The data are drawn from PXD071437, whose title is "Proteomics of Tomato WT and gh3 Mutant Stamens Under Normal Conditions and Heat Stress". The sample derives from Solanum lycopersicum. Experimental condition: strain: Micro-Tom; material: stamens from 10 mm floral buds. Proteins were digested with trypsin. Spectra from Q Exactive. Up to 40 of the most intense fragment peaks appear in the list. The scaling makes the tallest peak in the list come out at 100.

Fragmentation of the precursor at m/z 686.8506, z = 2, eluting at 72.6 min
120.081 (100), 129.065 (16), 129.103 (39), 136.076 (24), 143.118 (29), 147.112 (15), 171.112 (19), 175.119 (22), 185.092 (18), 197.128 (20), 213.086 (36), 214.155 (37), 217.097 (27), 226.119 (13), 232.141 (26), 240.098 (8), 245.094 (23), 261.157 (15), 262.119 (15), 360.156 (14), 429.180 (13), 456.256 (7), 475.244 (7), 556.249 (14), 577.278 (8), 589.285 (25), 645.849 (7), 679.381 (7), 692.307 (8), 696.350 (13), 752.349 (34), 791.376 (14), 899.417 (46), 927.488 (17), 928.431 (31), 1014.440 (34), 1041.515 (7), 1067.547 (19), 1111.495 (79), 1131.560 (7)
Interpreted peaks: 147.11 y(1), 261.16 y(2), 679.38 y(6), 927.49 y(8), 1131.56 y(10), 129.10 y(1)-18, 429.18 b(4)-17, 214.16 a(2), 120.08 Imm-F
Leading candidate: QIGM(ox)FTFTGLNK
Certainty: good
Mods: oxidation on M4 | Theoretical neutral mass: 1371.6857 Da | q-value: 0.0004 | Observed mass: 1371.687 Da | Residues whose order the peaks leave open: Q1-I2, G3-M4, F5-T6, F7-L10
Apparently also in the isolation window: AVEQAGC(cam)DWIHVDVMDGR (3+), giving 171.11 b(2), 175.12 y(1), 232.14 y(2), 577.28 y(5), 692.31 y(6), 791.38 y(7), 928.43 y(8), 1041.52 y(9)